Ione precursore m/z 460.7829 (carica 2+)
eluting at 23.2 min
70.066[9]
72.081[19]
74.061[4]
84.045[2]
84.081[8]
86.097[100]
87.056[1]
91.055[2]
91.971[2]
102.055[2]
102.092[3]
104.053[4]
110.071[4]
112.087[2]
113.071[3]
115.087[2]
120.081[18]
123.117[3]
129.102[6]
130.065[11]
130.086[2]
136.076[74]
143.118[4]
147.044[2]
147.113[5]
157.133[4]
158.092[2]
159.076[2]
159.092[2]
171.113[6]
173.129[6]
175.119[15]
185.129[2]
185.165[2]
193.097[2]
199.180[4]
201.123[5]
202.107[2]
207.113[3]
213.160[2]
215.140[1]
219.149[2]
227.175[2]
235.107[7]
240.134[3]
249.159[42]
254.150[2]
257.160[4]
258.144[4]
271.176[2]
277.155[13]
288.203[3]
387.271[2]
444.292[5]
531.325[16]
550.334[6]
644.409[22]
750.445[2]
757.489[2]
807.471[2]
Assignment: YLLSAVVR - 50%; else YLISAVVR - 50%
The sequence fits with Ile and with Leu.
Neutral mass: 919.551 Da
Peak labels under the best match: 175.119: y1, 444.292: y4, 531.325: y5, 644.409: y6, 757.489: y7, 277.155: b2, 158.092: y1-NH3, 257.160: y2-NH3, 249.159: a2, 143.118: internal AV-CO, 159.076: internal SA, 171.113: internal AV, 173.129: internal LS-CO, 199.180: internal LL-CO, 201.123: internal LS, 227.175: internal LL, 240.134: internal SAV-H2O, 258.144: internal SAV, 72.081: imm V, 86.097: imm L/I, 112.087: imm R-NH3, 136.076: imm Y

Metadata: enzyme=trypsin. Note that the data were acquired on Q Exactive with HCD fragmentation.